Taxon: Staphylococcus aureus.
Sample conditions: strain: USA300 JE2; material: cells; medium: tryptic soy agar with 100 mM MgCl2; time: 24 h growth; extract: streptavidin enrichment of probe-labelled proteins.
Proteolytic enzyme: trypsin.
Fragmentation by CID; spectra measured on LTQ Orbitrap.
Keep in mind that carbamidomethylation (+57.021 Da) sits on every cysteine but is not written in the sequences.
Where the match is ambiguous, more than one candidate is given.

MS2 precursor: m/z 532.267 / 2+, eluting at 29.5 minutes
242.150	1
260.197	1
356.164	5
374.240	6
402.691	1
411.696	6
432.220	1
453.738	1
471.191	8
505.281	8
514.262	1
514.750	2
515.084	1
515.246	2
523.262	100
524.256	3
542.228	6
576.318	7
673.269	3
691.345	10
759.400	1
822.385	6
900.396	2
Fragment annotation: 260.197: y2; 374.240: y3; 505.281: y4; 576.318: y5; 691.345: y6; 822.385: y7; 411.696: y7++; 242.150: b2; 402.691: y7-H2O++; 356.164: b3-NH3; 471.191: b4-NH3; 542.228: b5-NH3; 673.269: b6-NH3; 900.396: b8-NH3; 523.262: precursor-H2O++
What it could be:
  QLMDAMNLK, 0.99
Formula: C44H78N12O14S2
Theoretical neutral mass: 1062.5202 Da
Explained intensity: 93%
Species: Staphylococcus aureus
Precursor neutral mass: 1062.519 Da